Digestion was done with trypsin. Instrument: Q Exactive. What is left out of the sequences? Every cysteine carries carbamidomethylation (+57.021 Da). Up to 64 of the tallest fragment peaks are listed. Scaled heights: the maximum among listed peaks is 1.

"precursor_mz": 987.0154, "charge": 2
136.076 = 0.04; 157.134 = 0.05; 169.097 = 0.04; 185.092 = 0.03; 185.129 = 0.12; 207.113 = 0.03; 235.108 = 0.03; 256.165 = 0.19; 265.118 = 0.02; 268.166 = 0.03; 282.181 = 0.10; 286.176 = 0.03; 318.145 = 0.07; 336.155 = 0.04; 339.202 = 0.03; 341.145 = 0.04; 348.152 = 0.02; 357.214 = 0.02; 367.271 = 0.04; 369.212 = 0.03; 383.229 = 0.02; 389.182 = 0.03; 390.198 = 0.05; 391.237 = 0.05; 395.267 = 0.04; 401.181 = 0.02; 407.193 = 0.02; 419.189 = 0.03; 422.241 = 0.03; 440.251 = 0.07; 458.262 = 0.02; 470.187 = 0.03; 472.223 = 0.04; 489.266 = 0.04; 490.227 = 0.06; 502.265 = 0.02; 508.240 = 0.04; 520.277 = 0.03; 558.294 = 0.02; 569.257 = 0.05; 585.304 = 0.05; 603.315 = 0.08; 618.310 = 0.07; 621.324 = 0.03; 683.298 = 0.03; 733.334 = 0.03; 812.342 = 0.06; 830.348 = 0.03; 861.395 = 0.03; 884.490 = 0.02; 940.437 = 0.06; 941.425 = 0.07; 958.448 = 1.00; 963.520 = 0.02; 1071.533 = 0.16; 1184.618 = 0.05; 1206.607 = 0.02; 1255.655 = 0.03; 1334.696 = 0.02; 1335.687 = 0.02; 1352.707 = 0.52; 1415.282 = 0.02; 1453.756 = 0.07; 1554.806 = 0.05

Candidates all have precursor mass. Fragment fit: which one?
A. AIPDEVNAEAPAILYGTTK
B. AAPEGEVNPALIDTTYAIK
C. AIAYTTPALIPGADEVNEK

Option C, AIAYTTPALIPGADEVNEK. Count the b and y ions that match: 2 for A, 0 for B and 16 for C.

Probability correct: 99%
Identified fragments:
Imm-Y	136.076
a2+	157.134
PA internal	169.097
b2+	185.129
AY-CO internal	207.113
AY internal	235.108
b3+	256.165
YT internal	265.118
IPG internal	268.166
PAL internal	282.181
AYT-H2O internal	318.145
AYT internal	336.155
IPGA internal	339.202
PGAD internal	341.145
TPAL internal	383.229
y3+	390.198
PALI internal	395.267
PGADE internal	470.187
y4+	489.266
b5-H2O+	502.265
b5+	520.277
PGADEV internal	569.257
b6-H2O+	603.315
y5+	618.310
b6+	621.324
y6+	733.334
y8+	861.395
b9-H2O+	884.490
y9-H2O+	940.437
y9-NH3+	941.425
y9+	958.448
y10+	1071.533
y11+	1184.618
y12+	1255.655
y13-H2O+	1334.696
y13-NH3+	1335.687
y13+	1352.707
y14+	1453.756
y15+	1554.806